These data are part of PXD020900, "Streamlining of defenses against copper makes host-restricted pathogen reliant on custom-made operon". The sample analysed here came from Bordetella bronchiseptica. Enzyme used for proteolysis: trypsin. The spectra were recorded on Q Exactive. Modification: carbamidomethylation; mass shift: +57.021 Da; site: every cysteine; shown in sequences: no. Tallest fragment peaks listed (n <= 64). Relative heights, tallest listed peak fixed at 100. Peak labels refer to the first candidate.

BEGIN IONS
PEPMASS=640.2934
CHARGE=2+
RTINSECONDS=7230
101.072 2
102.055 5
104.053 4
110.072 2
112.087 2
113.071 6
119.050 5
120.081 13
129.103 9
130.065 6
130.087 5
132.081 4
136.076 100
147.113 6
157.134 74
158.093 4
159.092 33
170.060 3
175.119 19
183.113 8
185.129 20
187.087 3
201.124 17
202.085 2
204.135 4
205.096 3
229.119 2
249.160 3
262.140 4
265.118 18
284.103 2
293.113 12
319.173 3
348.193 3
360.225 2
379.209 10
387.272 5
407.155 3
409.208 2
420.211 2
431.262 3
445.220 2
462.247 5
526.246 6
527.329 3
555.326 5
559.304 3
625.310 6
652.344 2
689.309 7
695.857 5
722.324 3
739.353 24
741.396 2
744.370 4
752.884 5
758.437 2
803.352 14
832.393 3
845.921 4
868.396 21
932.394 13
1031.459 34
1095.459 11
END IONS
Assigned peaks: 175.119: y1 | 379.209: y3 | 526.246: y4 | 689.309: y5 | 803.352: y6 | 932.394: y7 | 1095.459: y8 | 185.129: b2 | 348.193: b3 | 158.093: y1-17 | 462.247: y4-64 | 625.310: y5-64 | 739.353: y6-64 | 868.396: y7-64 | 1031.459: y8-64 | 157.134: a2 | 205.096: int. GF | 265.118: int. YE-28 | 293.113: int. YE | 407.155: int. YEN | 102.055: imm E | 104.053: imm M | 112.087: imm R-17 | 120.081: imm F | 136.076: imm Y
Putative IDs:
  AIYENYM(ox)GFR: 99%
Modified residues: oxidation on M7
Monoisotopic mass: 1278.5703 Da
Precursor mass error: +1.5 ppm
Explained intensity: 69%
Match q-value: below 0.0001
Protein: ABC transporter, substrate-binding protein, family 7 (L490_4178, A0ABR4RIB3)
Observed mass: 1278.572 Da
Residues whose order the peaks leave open: A1-I2, G8-F9